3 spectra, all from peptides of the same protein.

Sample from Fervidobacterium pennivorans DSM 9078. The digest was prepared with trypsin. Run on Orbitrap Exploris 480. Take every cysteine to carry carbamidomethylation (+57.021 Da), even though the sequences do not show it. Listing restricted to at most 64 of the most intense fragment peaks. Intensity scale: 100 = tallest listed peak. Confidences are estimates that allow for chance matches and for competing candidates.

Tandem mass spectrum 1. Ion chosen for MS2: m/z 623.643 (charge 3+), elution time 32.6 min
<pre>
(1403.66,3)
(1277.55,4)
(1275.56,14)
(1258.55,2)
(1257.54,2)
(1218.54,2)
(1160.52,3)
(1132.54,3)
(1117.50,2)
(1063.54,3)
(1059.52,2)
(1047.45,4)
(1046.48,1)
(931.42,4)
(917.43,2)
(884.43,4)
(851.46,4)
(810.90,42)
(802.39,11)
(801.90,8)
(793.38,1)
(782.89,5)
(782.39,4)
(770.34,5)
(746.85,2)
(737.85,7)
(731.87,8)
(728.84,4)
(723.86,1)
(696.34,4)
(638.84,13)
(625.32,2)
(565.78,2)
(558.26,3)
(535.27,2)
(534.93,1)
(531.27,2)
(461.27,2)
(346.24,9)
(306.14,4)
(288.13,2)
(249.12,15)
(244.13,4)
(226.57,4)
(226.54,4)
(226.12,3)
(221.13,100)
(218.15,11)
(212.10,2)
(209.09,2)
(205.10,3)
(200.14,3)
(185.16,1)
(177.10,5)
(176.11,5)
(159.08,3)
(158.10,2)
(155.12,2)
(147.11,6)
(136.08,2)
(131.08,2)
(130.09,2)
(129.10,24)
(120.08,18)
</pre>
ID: TFGTADGRPDYNLDKAK
Confidence in the match: 99%
Identified fragments: 120.08 = imm(F), 129.10 = y1-H2O, 130.09 = y1-NH3, 131.08 = int GT-CO, 136.08 = imm(Y), 147.11 = y1, 159.08 = int GT, 177.10 = int FG-CO, 200.14 = y2-H2O, 205.10 = int FG, 218.15 = y2, 221.13 = a2, 244.13 = int DK, 249.12 = b2, 288.13 = b3-H2O, 306.14 = b3, 346.24 = y3, 461.27 = y4, 638.84 = y11^2+, 696.34 = y12^2+, 731.87 = y13^2+, 782.39 = y14^2+, 782.89 = y14^2+ 13C, 801.90 = y15-H2O^2+, 802.39 = y15-NH3^2+, 810.90 = y15^2+, 851.46 = y7, 884.43 = y16^2+, 1063.54 = y9, 1277.55 = b12-H2O

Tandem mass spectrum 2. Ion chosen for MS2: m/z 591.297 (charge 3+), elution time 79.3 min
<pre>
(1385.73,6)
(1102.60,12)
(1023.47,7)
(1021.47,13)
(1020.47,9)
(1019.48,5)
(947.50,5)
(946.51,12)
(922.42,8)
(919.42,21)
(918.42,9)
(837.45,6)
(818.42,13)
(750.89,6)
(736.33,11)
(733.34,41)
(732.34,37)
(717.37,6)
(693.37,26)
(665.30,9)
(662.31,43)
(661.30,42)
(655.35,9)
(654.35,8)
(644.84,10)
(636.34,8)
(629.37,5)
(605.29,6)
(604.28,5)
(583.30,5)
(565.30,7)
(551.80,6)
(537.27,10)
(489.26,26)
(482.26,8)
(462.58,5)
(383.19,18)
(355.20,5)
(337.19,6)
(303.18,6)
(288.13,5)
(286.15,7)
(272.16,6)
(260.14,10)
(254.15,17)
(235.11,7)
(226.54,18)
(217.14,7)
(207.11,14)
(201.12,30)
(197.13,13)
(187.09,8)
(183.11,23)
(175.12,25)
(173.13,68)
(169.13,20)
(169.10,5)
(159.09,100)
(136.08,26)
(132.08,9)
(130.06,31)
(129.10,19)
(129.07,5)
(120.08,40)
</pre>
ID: LSAPVGEVTWAGDWQR
Confidence in the match: 99%
Identified fragments: 129.07 = int AG, 159.09 = imm(W), 169.10 = int AP, 169.13 = int PV-CO, 173.13 = a2, 175.12 = y1, 183.11 = b2-H2O, 197.13 = int PV, 201.12 = b2, 254.15 = b3-H2O, 260.14 = int TW-CO, 272.16 = b3, 288.13 = int TW, 303.18 = y2, 355.20 = int SAPV, 383.19 = int PVGE, 482.26 = int PVGEV, 489.26 = y3, 583.30 = int PVGEVT, 604.28 = y4, 636.34 = b7-H2O, 654.35 = b7, 661.30 = y5, 732.34 = y6, 918.42 = y7

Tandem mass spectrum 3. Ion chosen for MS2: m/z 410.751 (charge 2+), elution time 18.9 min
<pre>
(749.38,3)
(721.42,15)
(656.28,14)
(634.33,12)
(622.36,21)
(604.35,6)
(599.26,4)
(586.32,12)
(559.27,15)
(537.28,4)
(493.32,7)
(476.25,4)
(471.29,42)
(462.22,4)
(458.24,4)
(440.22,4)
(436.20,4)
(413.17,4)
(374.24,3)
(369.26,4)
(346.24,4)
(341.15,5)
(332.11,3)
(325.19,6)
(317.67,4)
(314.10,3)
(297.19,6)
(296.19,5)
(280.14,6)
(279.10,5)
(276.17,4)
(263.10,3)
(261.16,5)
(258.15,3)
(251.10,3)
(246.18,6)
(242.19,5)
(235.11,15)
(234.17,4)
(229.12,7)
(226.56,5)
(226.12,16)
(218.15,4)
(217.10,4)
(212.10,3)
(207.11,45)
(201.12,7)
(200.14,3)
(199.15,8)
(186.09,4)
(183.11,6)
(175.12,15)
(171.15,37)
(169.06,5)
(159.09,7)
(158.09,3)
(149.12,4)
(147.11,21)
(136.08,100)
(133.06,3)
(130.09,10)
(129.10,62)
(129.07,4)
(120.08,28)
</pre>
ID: VVEFKAK
Confidence in the match: 99%
Identified fragments: 120.08 = imm(F), 129.10 = y1-H2O, 130.09 = y1-NH3, 147.11 = y1, 171.15 = a2, 199.15 = b2, 200.14 = y2-H2O, 201.12 = y2-NH3, 218.15 = y2, 346.24 = y3, 493.32 = y4, 586.32 = b5-NH3, 604.35 = y5-H2O, 622.36 = y5, 721.42 = y6

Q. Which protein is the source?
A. ABC-type dipeptide transport system, periplasmic component (Ferpe_0409, H9UAK6).

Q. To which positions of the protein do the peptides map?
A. VVEFKAK (140-146), TFGTADGRPDYNLDKAK (351-367), LSAPVGEVTWAGDWQR (468-483).

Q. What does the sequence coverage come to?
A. Out of 604 residues, 40; that is 7%.